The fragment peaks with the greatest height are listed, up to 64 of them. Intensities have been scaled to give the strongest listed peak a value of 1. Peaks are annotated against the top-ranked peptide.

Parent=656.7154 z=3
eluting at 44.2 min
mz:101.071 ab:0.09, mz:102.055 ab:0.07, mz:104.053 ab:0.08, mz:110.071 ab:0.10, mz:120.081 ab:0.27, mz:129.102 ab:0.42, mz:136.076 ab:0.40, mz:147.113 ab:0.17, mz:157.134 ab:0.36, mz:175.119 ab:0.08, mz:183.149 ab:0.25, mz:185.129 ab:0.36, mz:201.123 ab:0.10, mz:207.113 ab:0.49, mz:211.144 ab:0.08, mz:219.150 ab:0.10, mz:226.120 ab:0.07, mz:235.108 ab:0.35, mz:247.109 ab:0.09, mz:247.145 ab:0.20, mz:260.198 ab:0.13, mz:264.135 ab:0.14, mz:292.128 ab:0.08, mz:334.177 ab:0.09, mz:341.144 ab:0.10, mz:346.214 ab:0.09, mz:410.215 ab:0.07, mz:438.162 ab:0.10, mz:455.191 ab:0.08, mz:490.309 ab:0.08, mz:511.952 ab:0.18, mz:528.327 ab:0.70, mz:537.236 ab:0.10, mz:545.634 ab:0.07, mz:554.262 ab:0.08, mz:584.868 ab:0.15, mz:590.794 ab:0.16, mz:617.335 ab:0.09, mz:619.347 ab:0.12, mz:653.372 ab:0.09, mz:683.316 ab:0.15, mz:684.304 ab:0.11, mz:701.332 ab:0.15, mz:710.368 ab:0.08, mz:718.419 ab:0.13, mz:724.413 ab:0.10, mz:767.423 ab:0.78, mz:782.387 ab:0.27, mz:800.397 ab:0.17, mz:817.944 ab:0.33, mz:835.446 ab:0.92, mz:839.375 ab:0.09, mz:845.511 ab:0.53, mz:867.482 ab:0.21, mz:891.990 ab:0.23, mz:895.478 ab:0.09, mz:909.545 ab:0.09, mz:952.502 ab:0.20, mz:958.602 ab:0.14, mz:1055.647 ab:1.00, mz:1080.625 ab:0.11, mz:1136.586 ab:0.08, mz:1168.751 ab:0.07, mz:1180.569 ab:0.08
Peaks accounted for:
y1: 147.113
y8: 845.511
y9: 958.602
y10: 1055.647
y10^2: 528.327
y11^2: 584.868
b2: 292.128
b3: 455.191
b4: 554.262
b5: 701.332
b6: 800.397
y1-H2O: 129.102
b3-NH3: 438.162
b4-NH3: 537.236
b5-H2O: 683.316
b5-NH3: 684.304
b6-H2O: 782.387
b7-H2O: 895.478
a1: 101.071
a2: 264.135
internal-VFV: 346.214
immonium E: 102.055
immonium F: 120.081
immonium Y: 136.076
Likeliest peptide: QYYVFVIPIGAELSLKK
Posterior probability: 98%
Mods: none; Elemental formula: C96H150N20O24; Precursor error: +5.7 ppm; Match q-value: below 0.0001; Protein: Cys-tRNA(Pro)/Cys-tRNA(Cys) deacylase (Amuc_1956, B2UNQ3); Protein positions: 61-77; Neutral mass: 1967.124 Da; Residues the ladder does not order: Q1-Y2, G10-K16
Probable co-eluting peptide: SFVTPQDIKDLAHDILR (3+), giving y1 175.119, b2 235.108, b3 334.177, y5 653.372, y6 724.413, y9 1080.625

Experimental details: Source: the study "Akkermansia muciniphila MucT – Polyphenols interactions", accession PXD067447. Species of origin: Akkermansia muciniphila ATCC BAA-835. Digestion of the proteins employed trypsin. For these measurements the instrument was Orbitrap Exploris 480 and fragmentation was done by HCD.